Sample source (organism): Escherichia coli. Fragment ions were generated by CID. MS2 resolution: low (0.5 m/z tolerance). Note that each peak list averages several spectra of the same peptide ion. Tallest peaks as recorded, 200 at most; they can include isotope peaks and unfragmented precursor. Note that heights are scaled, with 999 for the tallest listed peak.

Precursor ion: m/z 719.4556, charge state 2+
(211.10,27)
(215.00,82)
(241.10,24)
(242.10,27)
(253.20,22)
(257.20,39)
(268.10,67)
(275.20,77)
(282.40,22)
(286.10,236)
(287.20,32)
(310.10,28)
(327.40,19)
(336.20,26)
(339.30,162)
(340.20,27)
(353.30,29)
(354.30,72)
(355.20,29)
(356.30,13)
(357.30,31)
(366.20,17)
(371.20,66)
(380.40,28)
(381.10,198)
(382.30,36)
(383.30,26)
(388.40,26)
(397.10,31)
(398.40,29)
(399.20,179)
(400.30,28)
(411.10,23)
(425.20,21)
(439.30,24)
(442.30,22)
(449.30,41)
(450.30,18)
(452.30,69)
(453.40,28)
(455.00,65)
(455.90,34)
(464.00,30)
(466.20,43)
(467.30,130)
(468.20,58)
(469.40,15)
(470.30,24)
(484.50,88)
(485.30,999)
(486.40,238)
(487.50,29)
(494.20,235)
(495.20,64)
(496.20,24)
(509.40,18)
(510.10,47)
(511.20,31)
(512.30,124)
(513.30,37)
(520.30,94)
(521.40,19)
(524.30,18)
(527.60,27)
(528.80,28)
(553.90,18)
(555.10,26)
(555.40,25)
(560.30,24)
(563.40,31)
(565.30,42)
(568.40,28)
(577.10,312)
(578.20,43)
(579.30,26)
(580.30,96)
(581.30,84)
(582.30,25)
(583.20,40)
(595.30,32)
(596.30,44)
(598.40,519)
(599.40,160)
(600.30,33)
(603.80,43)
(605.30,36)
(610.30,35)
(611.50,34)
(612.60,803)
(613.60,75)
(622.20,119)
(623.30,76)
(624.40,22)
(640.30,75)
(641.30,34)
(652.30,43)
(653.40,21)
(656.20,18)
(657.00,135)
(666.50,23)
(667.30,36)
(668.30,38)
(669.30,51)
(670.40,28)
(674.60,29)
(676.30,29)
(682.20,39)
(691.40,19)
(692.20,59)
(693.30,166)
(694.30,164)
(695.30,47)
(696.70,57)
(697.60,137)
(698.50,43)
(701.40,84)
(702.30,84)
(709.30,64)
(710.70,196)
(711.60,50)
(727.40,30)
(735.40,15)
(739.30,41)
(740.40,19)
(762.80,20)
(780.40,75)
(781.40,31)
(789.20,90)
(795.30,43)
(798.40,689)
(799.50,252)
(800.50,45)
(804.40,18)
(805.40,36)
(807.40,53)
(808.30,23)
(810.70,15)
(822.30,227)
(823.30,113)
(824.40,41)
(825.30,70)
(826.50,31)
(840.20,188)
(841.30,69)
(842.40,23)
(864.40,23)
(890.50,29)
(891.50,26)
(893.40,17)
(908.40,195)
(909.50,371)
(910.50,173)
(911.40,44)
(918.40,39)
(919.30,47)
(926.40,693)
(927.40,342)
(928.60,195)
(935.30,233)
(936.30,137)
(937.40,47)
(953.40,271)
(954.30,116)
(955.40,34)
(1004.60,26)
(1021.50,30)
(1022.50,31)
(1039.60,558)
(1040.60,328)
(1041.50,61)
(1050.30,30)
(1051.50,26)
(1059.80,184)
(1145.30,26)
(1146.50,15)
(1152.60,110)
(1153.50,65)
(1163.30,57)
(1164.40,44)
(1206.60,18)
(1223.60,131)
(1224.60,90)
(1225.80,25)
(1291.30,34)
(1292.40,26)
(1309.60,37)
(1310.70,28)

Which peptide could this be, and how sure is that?
TLALLQAELPLKK
Posterior probability: 99%

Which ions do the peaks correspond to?
- y2, 275.20
- y4, 485.30
- y5, 598.40
- y6, 727.40
- y7, 798.40
- y8, 926.40
- y9, 1039.60
- y9(2+), 520.30
- y10, 1152.60
- y10(2+), 577.10
- y11, 1223.60
- y11(2+), 612.60
- b2, 215.00
- b3, 286.10
- b4, 399.20
- b5, 512.30
- b6, 640.30
- b9, 953.40
- y4-18, 467.30
- y5-18, 580.30
- y7-18, 780.40
- y8-17, 909.50
- b3-18, 268.10
- b4-18, 381.10
- b5-18, 494.20
- b7-18, 693.30
- precursor-18(2+), 710.70
- b4-18+i, 382.30
- b4+i, 400.30
- y4+i, 486.40
- b5-18+i, 495.20
- b5+i, 513.30
- y5+i, 599.40
- b6+i, 641.30
- y7+i, 799.50
- y8-17+i, 910.50
- y8+i, 927.40
- b9+i, 954.30
- y9+i, 1040.60
- y10+i, 1153.50
- y11+i, 1224.60

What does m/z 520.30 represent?
m/z 520.30 is assigned as y9(2+), that is, the last 9 residues (LQAELPLKK), charge 2+.